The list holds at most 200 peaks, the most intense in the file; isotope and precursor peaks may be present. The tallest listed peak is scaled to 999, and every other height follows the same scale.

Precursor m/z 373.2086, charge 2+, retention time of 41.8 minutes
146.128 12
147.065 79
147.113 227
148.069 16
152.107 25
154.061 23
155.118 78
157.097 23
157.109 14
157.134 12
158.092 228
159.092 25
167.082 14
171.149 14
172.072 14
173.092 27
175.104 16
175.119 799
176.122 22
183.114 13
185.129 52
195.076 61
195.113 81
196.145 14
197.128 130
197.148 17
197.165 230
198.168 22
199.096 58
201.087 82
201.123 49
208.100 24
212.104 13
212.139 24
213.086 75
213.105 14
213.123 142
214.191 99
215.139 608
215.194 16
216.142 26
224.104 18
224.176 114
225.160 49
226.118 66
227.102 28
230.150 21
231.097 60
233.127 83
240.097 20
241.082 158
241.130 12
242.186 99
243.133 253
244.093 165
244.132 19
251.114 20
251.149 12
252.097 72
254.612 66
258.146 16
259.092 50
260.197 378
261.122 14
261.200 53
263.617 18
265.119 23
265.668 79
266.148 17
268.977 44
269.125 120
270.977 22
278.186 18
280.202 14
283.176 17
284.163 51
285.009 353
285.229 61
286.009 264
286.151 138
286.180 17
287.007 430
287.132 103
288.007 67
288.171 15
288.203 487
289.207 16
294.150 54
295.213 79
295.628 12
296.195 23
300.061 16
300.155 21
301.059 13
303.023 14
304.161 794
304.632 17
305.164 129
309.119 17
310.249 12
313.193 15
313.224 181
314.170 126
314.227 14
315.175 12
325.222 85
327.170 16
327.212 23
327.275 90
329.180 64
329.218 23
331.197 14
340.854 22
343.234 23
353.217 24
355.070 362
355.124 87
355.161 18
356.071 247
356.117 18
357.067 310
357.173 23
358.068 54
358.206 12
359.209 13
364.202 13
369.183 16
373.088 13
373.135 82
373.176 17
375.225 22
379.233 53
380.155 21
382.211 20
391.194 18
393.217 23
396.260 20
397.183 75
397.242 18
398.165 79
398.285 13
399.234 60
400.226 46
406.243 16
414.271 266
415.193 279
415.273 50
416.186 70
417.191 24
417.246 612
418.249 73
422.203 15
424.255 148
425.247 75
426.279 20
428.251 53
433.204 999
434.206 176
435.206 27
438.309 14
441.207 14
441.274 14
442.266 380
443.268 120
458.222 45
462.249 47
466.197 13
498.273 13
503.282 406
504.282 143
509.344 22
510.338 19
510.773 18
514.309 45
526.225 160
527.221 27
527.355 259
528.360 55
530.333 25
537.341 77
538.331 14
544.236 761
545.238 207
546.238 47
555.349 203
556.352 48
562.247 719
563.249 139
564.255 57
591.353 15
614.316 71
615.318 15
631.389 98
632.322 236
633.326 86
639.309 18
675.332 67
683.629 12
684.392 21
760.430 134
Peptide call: LEGADIK
Conf.: 90%
Modifications: none | Theoretical neutral mass: 744.4018 Da | Share of listed intensity explained: 14% | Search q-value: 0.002 | Measured neutral mass: 744.403 Da
Peak annotations: y1 (147.113); y2 (260.197); y3 (375.225); y5 (503.282); y6 (632.322); b2 (243.133); b3 (300.155); y4-H2O (428.251); y6-H2O (614.316); a2 (215.139); p-H2O++ (364.202); a2 13C (216.142); y2 13C (261.200); y5 13C (504.282); y6-H2O 13C (615.318); y6 13C (633.326)
Probably mixed in: KIAELEEER (3+), giving y1 (175.119); b2 (242.186); y2 (304.161); b3 (313.224); y3 (433.204); b4 (442.266); b5 (555.349); y4 (562.247); y5 (675.332); b6 (684.392)

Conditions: The sample under study is from Rattus norvegicus. Peptides were generated by digestion with trypsin. For these measurements the instrument was Q Exactive and fragmentation was done by HCD.